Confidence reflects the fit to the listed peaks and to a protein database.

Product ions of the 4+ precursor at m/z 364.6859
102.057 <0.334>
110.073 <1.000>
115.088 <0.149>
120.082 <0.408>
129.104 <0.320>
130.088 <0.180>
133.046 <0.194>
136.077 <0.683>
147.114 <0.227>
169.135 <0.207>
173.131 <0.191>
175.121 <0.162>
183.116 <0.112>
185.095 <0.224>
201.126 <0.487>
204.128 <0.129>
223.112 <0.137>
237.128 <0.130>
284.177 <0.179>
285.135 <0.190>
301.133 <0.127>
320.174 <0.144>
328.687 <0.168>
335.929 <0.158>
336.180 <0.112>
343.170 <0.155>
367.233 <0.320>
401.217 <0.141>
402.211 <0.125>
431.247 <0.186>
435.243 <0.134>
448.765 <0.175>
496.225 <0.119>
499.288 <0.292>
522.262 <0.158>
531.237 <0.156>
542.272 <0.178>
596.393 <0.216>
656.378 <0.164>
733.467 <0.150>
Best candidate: DPSIHYSPQFHK
Estimated confidence: very likely, 90%
Mods: none
Cleavages seen: 4 of 11
Protein match: Protein YIPF2 (YIPF2, Q9BWQ6)
Organism: Homo sapiens
Order not fixed by the main ion series: D1-I4, H5-Q9
Marked peaks: y1 = 147.114, y2 = 284.177, y3 = 431.247, y8²⁺ = 522.262, y1-H2O = 129.104, y1-NH3 = 130.088, y4-NH3 = 542.272, a2 = 185.095, imm H = 110.073, imm F = 120.082, imm Y = 136.077

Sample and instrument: The material is from Homo sapiens. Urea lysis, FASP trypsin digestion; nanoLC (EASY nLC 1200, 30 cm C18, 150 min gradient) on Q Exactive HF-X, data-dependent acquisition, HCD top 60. The proteins were cleaved with trypsin. The technique used to fragment the peptides was HCD.